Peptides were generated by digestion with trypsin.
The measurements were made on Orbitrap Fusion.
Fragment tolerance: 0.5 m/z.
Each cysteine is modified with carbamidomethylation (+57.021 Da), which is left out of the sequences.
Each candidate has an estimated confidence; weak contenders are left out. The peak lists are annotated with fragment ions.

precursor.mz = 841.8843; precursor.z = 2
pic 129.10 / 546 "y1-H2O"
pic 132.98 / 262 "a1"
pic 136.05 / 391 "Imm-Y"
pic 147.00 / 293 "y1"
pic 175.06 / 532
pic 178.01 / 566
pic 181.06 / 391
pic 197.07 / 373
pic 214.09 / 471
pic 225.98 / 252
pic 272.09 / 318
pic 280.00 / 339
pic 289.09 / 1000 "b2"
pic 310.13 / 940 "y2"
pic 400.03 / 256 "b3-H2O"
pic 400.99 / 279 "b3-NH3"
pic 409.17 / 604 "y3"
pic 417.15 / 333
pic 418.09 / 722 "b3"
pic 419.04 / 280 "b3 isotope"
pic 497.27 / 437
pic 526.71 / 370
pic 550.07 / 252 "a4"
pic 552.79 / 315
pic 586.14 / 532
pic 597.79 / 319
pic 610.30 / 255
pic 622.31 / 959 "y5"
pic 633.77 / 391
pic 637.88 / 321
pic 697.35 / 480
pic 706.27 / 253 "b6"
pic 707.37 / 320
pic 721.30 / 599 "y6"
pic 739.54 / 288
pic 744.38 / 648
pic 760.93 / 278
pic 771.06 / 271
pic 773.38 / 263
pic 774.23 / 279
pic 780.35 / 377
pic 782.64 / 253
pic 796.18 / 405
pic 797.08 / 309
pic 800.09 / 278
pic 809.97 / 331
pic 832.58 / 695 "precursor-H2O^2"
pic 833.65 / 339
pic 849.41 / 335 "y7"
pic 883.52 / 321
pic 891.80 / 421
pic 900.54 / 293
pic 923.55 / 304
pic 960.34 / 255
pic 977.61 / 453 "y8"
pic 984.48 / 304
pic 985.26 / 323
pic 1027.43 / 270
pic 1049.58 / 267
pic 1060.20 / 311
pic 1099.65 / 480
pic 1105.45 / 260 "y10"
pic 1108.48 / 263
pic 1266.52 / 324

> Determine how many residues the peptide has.
14 amino acid residues.

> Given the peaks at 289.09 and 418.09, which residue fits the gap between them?
Between the peaks lies a gap of 129.00, matching glutamate (E), for which the residue mass is 129.04.

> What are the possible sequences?
CQECGAQQVNVVYK [0.99]

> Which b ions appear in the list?
b2, b3 and b6.

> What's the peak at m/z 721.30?
For m/z 721.30, the assignment is y6: the last 6 residues (VNVVYK), charge 1+.